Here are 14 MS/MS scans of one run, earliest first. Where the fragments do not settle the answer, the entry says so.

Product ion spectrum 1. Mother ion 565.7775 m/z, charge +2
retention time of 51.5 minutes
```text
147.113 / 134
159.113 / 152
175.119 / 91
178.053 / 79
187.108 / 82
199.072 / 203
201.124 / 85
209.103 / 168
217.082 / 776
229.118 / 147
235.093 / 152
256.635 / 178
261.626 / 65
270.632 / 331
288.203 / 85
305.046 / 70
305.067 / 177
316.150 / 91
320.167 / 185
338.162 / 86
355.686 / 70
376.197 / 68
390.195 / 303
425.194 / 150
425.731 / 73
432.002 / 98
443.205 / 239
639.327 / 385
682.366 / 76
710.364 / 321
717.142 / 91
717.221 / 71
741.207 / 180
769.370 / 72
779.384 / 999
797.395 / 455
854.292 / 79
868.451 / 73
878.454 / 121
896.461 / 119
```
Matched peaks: 779.38 = b8-H2O, 217.08 = y2-H2O, 797.40 = b8, 639.33 = b6, 270.63 = b5++, 710.36 = b7, 390.20 = b8-H2O++, 443.21 = b4, 320.17 = b6++, 209.10 = b2, 159.11 = int SV-CO, 235.09 = y2, 425.19 = b4-H2O, 229.12 = int VE, 878.45 = b9-H2O, 896.46 = b9, 316.15 = y3-H2O, 338.16 = b3-H2O, 201.12 = int VE-CO, 187.11 = int SV, 682.37 = a7, 355.69 = b7++, 261.63 = b5-H2O++
Leading candidate: HAFSPVASVES
Certainty: 0.99
Runners-up: nothing close
Chemical formula: C50H75N13O17
Calculated mass: 1129.5404 Da
Precursor mass error: +0.1 ppm
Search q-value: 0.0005
Protein match: Alpha-2-HS-glycoprotein (Ahsg, P29699)
Position in protein: 302-312
Order taken from the database: H1-A2, F3-S4, E10-S11

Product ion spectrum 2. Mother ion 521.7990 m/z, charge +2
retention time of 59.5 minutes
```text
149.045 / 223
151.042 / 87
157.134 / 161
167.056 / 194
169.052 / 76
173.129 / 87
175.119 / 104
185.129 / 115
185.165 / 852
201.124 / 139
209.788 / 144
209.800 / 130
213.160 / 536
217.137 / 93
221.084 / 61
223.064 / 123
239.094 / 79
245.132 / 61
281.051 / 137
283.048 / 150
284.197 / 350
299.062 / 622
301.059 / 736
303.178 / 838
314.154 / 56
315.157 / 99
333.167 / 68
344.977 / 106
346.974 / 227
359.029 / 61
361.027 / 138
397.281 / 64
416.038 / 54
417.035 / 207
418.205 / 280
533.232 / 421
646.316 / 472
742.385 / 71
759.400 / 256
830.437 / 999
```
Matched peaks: 830.44 = y7, 185.17 = a2, 303.18 = y2, 213.16 = b2, 646.32 = y5, 533.23 = y4, 284.20 = b3, 418.21 = y3, 759.40 = y6, 157.13 = int IA-CO, 185.13 = int IA, 175.12 = y1, 397.28 = b4
Leading candidate: VIALIN(deam)DQR
Certainty: 0.99
Runners-up: nothing close
Chemical formula: C45H79N13O15
Calculated mass: 1041.5819 Da
Precursor mass error: +1.5 ppm
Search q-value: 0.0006
Protein match: Amyloid beta precursor like protein 1 (Aplp1, Q03157)
Position in protein: 384-392
Order taken from the database: V1-I2

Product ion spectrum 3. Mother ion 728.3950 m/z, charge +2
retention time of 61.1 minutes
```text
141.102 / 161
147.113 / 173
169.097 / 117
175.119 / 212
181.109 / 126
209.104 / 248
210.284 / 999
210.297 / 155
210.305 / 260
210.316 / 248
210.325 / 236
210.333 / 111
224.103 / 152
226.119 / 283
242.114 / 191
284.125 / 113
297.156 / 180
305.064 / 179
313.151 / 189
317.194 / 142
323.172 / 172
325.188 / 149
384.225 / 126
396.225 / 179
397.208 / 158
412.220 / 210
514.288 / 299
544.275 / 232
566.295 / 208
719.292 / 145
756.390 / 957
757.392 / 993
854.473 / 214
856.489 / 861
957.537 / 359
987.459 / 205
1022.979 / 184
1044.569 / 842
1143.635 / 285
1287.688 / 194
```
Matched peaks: none
Leading candidate: no reliable match

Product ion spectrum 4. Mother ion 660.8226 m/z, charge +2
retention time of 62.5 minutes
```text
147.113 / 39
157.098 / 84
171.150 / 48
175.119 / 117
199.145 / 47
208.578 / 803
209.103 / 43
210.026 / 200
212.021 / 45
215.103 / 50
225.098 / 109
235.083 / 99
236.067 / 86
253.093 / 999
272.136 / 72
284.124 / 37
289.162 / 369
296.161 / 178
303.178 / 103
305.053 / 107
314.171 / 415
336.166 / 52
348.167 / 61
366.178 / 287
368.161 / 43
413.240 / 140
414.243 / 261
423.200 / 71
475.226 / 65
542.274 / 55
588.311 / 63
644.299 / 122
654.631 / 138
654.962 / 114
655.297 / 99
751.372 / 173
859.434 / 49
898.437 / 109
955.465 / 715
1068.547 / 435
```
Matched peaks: 253.09 = b2, 955.47 = y8, 1068.55 = y9, 366.18 = b3, 751.37 = y6, 175.12 = y1, 898.44 = y7, 225.10 = a2, 235.08 = b2-H2O, 272.14 = y2-H2O, 423.20 = b4, 475.23 = y4, 588.31 = y5, 348.17 = b3-H2O, 368.16 = int GFY
Leading candidate: DHLGFYIANS(fo)R
Certainty: 0.85
Runners-up: nothing close
Chemical formula: C59H85N17O18
Calculated mass: 1319.6258 Da
Precursor mass error: +3.6 ppm
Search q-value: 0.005
Protein match: Inter-alpha-trypsin inhibitor heavy chain H5 (Itih5, Q8BJD1)
Position in protein: 822-832
Order taken from the database: D1-H2, A8-S10

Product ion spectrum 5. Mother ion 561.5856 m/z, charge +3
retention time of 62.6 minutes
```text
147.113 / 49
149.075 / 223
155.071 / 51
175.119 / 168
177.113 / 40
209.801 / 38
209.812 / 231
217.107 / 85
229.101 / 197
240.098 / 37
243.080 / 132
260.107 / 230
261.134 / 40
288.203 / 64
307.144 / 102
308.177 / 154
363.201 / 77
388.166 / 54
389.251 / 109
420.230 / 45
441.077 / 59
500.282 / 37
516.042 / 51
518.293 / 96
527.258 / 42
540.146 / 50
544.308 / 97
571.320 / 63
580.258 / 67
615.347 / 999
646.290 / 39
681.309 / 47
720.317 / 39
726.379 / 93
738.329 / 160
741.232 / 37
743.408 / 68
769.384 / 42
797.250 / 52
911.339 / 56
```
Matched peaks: 615.35 = y5, 260.11 = b2, 175.12 = y1, 308.18 = y5++, 243.08 = b2-NH3, 389.25 = y3, 518.29 = y4, 726.38 = y6-NH3, 363.20 = y6-H2O++, 743.41 = y6, 288.20 = y2, 388.17 = b3, 500.28 = y4-H2O
Leading candidate: MQQVEASLQPETLR + an iron(III) ion in place of three protons (+52.911 Da) (site open)
Certainty: 0.90
Runners-up: nothing close

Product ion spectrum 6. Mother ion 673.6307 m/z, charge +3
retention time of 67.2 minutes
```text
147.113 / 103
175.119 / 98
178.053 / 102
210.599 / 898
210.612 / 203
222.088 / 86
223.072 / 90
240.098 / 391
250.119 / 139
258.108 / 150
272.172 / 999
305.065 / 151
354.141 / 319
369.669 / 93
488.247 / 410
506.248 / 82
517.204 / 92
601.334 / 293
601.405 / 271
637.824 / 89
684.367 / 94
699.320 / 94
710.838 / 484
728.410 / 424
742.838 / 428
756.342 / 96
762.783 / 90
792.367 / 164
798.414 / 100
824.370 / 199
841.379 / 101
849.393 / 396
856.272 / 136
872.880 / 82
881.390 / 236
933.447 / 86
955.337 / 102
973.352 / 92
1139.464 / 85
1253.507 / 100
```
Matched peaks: 272.17 = y2, 710.84 = y13-CH4SO++, 742.84 = y13++, 488.25 = y4, 849.39 = y15-CH4SO++, 240.10 = b2-H2O, 354.14 = b3-H2O, 601.33 = y5, 881.39 = y15++, 824.37 = y14++, 792.37 = y14-CH4SO++, 258.11 = b2, 856.27 = b7-H2O, 955.34 = b8-H2O, 1253.51 = b11-H2O, 798.41 = y7-CH4SO, 175.12 = y1, 699.32 = y12++, 684.37 = y6-CH4SO, 973.35 = b8, 517.20 = b4-H2O, 933.45 = y8, 1139.46 = b10-H2O, 872.88 = y15-NH3++
Leading candidate: EQNYSDDVLANM(ox)ISEPR + a sodium ion in place of a proton (+21.982 Da) (site open)
Certainty: 0.90
Runners-up: nothing close
Protein match: Amyloid-beta precursor protein (App, P12023)
Position in protein: 569-585

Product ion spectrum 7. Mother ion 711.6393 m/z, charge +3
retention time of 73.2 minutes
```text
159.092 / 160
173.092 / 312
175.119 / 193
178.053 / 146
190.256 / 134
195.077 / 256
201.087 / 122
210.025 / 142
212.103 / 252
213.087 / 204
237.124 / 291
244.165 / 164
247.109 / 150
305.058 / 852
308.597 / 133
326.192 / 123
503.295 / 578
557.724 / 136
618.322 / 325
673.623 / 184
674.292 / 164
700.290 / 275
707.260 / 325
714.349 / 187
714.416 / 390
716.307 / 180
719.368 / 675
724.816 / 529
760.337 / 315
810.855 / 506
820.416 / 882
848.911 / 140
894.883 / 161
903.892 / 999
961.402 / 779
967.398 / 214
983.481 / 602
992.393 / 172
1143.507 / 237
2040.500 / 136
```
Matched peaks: none
Leading candidate: not identified

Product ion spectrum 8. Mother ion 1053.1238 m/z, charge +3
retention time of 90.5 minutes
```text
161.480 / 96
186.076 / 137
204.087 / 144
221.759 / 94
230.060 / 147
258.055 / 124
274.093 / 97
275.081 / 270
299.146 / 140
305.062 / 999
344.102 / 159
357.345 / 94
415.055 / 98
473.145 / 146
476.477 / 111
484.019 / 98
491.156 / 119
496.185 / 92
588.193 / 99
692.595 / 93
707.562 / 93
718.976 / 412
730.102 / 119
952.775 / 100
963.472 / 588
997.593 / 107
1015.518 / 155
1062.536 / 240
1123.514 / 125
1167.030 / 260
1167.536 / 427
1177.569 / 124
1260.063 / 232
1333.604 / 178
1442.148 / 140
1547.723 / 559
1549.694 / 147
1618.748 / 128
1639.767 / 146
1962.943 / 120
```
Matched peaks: 963.47 = y8, 1547.72 = y14, 1167.54 = y23++ 13C, 275.08 = b2, 1167.03 = y23++, 1062.54 = y9, 1260.06 = y24++, 1333.60 = y25++, 344.10 = b3-H2O, 473.15 = b4-H2O, 1618.75 = y15, 1123.51 = y22++, 1177.57 = y10, 258.06 = b2-NH3, 491.16 = b4
Leading candidate: C(cam)NSEFWSATSSGSHAPASDDVPEFC(cam)AALR with an M+1 precursor
Certainty: 0.90
Runners-up: nothing close
Chemical formula: C133H194N38O48S2
Calculated mass: 3155.3349 Da
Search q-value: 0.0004
Protein match: Repulsive guidance molecule A (Rgma, Q6PCX7)
Position in protein: 53-81
Order taken from the database: C1-N2, S3-E4, A8-H14, P16-D19, P22-R29

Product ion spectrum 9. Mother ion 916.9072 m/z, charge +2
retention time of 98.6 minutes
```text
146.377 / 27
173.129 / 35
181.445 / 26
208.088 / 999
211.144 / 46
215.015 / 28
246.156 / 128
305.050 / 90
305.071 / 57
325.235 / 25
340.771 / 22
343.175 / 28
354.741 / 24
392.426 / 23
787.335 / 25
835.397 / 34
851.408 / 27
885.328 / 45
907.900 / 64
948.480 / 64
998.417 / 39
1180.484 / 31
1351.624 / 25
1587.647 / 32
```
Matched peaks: 246.16 = y2, 948.48 = y8, 907.90 = parent-H2O++, 885.33 = b8, 998.42 = b9, 835.40 = y7, 1587.65 = b14, 343.18 = y3-H2O
Leading candidate: VAFGEDIDLPETFDAR plus a potassium ion in place of a proton (+37.956 Da), site not determined
Certainty: 0.40
Runners-up: nothing close

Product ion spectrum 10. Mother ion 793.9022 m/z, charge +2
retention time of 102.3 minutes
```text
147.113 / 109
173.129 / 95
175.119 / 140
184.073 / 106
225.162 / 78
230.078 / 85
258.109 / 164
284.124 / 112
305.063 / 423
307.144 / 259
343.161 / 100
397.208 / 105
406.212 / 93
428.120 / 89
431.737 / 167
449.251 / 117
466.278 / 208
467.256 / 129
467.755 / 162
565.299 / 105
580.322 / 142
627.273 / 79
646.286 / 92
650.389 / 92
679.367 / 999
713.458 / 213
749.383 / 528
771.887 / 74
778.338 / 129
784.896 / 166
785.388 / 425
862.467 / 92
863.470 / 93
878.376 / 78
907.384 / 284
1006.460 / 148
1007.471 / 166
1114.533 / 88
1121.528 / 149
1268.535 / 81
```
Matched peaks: 679.37 = y11++, 785.39 = parent-NH3++, 466.28 = y4, 784.90 = parent-H2O++, 1121.53 = b9, 580.32 = y5, 175.12 = y1, 449.25 = y4-NH3, 343.16 = b3, 406.21 = int NPPP, 1114.53 = y9-NH3, 230.08 = b2
Leading candidate: NDLLTWIENPPPR with a sodium ion in place of a proton (+21.982 Da); the site is not settled
Certainty: 0.40
Runners-up: nothing close

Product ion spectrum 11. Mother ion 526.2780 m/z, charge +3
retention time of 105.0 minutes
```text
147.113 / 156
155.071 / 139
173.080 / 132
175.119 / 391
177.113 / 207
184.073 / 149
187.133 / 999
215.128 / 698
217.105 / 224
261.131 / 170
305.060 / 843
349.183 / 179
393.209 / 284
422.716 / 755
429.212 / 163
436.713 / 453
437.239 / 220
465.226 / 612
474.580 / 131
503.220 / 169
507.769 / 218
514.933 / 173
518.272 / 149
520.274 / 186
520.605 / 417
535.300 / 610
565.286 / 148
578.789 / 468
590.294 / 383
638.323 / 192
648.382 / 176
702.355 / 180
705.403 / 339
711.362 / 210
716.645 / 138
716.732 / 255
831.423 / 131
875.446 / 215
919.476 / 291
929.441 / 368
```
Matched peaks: 535.30 = y4, 520.61 = parent-NH3+++, 175.12 = y1, 590.29 = y10++, 929.44 = b9, 705.40 = y6, 638.32 = y11-NH3++, 520.27 = parent-H2O+++, 702.36 = y12-NH3++, 648.38 = y5, 518.27 = y4-NH3
Leading candidate: GVQIPLPEGINFVR with a calcium ion in place of two protons (+37.947 Da) (unlocalised)
Certainty: 0.40
Runners-up: nothing close

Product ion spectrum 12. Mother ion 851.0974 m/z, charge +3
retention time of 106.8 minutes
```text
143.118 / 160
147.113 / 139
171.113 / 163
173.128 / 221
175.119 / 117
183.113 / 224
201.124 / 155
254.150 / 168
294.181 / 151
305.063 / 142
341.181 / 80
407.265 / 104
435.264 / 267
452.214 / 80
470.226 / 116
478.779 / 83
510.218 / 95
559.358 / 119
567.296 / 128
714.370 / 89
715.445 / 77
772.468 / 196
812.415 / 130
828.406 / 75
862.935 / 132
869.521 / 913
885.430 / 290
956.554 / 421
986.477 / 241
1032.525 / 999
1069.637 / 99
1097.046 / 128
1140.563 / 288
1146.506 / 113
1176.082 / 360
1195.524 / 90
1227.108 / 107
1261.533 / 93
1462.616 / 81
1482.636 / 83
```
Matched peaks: 1032.53 = y21++, 869.52 = y9, 956.55 = y10, 1176.08 = y24++, 1140.56 = y23++, 435.26 = y9++, 183.11 = b2-H2O, 173.13 = a2, 772.47 = y8, 254.15 = b3-H2O, 171.11 = int VA, 143.12 = int VA-CO, 201.12 = b2, 862.94 = y18++, 812.42 = y17++, 1097.05 = y22++, 559.36 = y5, 175.12 = y1, 470.23 = b5-H2O, 1069.64 = y11, 1482.64 = b15, 478.78 = y10++, 341.18 = b4-H2O, 715.45 = y7
Leading candidate: VTASEPLETMGSEGALSPGGVASLLR with a sodium ion in place of a proton (+21.982 Da); the site is not settled
Certainty: 0.90
Runners-up: nothing close
Protein match: Complement C4-B (C4b, P01029)
Position in protein: 976-1001

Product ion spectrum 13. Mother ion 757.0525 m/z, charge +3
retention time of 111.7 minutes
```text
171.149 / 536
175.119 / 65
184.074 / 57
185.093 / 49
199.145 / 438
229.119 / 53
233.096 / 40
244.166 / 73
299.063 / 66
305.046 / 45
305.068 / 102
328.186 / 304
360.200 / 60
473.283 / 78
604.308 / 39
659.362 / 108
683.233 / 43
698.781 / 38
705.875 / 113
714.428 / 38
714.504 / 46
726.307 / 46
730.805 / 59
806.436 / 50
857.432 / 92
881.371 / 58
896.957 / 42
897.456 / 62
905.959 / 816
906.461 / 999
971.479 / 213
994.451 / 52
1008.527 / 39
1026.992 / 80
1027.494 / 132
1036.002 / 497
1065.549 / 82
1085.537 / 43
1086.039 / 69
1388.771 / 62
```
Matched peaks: 906.46 = y16++ 13C, 905.96 = y16++, 171.15 = a2, 1036.00 = y18++, 199.15 = b2, 328.19 = b3, 971.48 = y17++, 1027.49 = y18-NH3++, 659.36 = y5, 857.43 = y15++, 1065.55 = y9, 1026.99 = y18-H2O++, 473.28 = y4, 1086.04 = y19++ 13C, 175.12 = y1, 897.46 = y16-H2O++ 13C, 1388.77 = y12, 360.20 = y3, 881.37 = b8, 229.12 = int VE, 994.45 = b9, 806.44 = y6, 185.09 = int PS, 1085.54 = y19++, 896.96 = y16-H2O++, 1008.53 = y8
Leading candidate: VVEMPSTDLPLGTTFWLGQR with a sodium ion in place of a proton (+21.982 Da) (unlocalised)
Certainty: 0.90
Runners-up: nothing close
Protein match: Protein kinase C-binding protein NELL2 (Nell2, Q61220)
Position in protein: 178-197

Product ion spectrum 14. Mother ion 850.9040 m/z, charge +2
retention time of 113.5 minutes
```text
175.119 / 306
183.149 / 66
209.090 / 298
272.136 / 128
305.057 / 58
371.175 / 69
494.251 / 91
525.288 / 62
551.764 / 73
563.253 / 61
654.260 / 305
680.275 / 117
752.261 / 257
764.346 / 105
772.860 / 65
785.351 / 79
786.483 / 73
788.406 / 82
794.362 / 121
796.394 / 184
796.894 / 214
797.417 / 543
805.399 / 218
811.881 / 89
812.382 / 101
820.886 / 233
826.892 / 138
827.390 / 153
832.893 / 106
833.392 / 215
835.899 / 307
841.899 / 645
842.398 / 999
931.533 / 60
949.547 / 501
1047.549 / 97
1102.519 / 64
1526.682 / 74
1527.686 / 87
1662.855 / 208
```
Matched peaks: 842.40 = parent-NH3++, 841.90 = parent-H2O++, 949.55 = y8, 175.12 = y1, 752.26 = b6, 272.14 = y2-NH3, 794.36 = y13++, 1527.69 = b13 13C, 785.35 = y13-H2O++, 1526.68 = b13, 551.76 = y9++, 786.48 = y7, 371.18 = b3, 183.15 = a2, 1102.52 = y9, 931.53 = y8-H2O
Leading candidate: LPC(cam)VEDYLSAILNR and a calcium ion in place of two protons (+37.947 Da), position not fixed by the fragments
Certainty: 0.40
Runners-up: nothing close

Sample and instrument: Organism: Mus musculus. 5 µL CSF digested with LysC/trypsin in ammonium bicarbonate with deoxycholate, reduced and alkylated, STAGE-tip C18 desalting; EASY-nLC 1000, 120 min gradient, Q Exactive HF, DDA and DIA; label-free quantification. Sample details: material: cerebrospinal fluid. Protease used: trypsin. Note that the data were acquired on Q Exactive HF with HCD fragmentation.